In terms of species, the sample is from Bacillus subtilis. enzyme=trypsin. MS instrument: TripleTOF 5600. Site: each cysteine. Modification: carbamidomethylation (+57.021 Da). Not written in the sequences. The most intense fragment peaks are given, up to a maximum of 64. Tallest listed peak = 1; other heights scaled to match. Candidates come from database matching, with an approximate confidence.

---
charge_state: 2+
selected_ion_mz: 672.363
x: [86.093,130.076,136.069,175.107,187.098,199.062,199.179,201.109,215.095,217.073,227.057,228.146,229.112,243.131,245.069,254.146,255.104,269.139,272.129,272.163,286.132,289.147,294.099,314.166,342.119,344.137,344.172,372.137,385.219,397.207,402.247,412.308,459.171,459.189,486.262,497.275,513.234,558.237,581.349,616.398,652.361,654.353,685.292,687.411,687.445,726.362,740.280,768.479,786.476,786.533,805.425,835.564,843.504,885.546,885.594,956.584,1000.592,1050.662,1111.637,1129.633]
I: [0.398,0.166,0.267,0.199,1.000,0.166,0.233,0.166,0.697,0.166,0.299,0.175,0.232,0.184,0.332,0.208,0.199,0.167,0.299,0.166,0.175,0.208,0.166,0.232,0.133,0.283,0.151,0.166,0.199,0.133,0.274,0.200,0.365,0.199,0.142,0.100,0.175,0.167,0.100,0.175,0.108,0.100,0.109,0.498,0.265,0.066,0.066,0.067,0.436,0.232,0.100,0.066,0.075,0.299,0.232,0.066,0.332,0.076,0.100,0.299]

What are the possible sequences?
DVEDVVATILNR (0.99)

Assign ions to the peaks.
y3 +LNR	402.25
y6 +ATI	687.41
y7 +V	786.48
y8 +V	885.55
y9 +D	1000.59
y10 +E	1129.63
b4	459.17
b5 +V	558.24
y3-NH3	385.22
y7-H2O	768.48

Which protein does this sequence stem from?
Fructose-1,6-bisphosphatase class 2 (glpX, Q03224), residues 153 to 164.